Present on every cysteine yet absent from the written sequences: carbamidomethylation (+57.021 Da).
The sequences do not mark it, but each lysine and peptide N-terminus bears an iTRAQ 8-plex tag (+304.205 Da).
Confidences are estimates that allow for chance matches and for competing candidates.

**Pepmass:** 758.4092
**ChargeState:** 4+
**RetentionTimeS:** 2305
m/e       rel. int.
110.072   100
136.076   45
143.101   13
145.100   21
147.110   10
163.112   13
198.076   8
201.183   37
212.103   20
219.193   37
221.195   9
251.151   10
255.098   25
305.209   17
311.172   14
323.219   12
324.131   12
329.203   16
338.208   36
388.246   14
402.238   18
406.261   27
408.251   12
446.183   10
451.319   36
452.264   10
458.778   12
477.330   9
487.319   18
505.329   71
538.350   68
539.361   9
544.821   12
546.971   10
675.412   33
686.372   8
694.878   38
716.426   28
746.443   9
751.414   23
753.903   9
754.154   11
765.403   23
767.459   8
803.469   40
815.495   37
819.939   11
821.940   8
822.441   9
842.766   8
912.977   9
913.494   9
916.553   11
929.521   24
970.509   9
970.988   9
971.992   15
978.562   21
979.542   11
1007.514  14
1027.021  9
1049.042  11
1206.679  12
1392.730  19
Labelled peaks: 451.319 = y(1) +K | 538.350 = y(2) +S | 675.412 = y(3) +H | 338.208 = y(3)(2+) | 746.443 = y(4) +A | 803.469 = y(5) +G | 402.238 = y(5)(2+) | 916.553 = y(6) +I | 458.778 = y(6)(2+) | 544.821 = y(8)(2+) +AT | 694.878 = y(12)(2+) | 751.414 = y(13)(2+) +L | 819.939 = y(14)(2+) +H | 546.971 = y(14)(3+) | 912.977 = y(16)(2+) +GE | 970.509 = y(17)(2+) +N[Deamidated] | 1027.021 = y(18)(2+) +I | 842.766 = y(22)(3+) | 406.261 = b(1) +T | 505.329 = b(2) +V | 716.426 = b(4) +PN | 815.495 = b(5) +V | 978.562 = b(6) +Y | 1206.679 = b(8) +IN[Deamidated] | 1392.730 = b(10) +GE | 765.403 = b(11)(2+) +H | 821.940 = b(12)(2+) +L | 971.992 = b(16)(2+) | 1007.514 = b(17)(2+) +A | 329.203 = y(3)-H2O(2+) | 686.372 = y(12)-NH3(2+) | 487.319 = b(2)-H2O | 1049.042 = b(18)-H2O(2+) | 477.330 = a(2) | 753.903 = parent-H2O(4+) | 754.154 = parent-NH3(4+) | 212.103 = int(PN) | 251.151 = int(HL) | 311.172 = int(VPN) | 324.131 = int(GEH) | 110.072 = imm H | 136.076 = imm Y | 822.441 = b(12)(2+) M+1
Best hit: TVPNVYIN[Deamidated]GEHLGGADATIGAHSK
How sure: 0.98
Modifications: deamidation on N8; Theoretical neutral mass: 3029.6032 Da; Matched intensity: 75%; Bonds covered: 18 of 23; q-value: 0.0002; Source protein: thioredoxin-disulfide reductase (NADPH) (C7M84_005499, A0A3R7N326); Residues: 74-97; Organism: Penaeus vannamei; Precursor neutral mass: 3029.608 Da; Order not shown by the fragments: P3-N4, G9-E10, G13-D16

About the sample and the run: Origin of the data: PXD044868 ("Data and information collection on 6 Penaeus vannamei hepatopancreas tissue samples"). Origin (species): Penaeus vannamei. Sample details: material: hepatopancreas; treatment: white spot syndrome virus infection; time: 12 h post infection. Digested with trypsin. Instrument used: Q Exactive HF.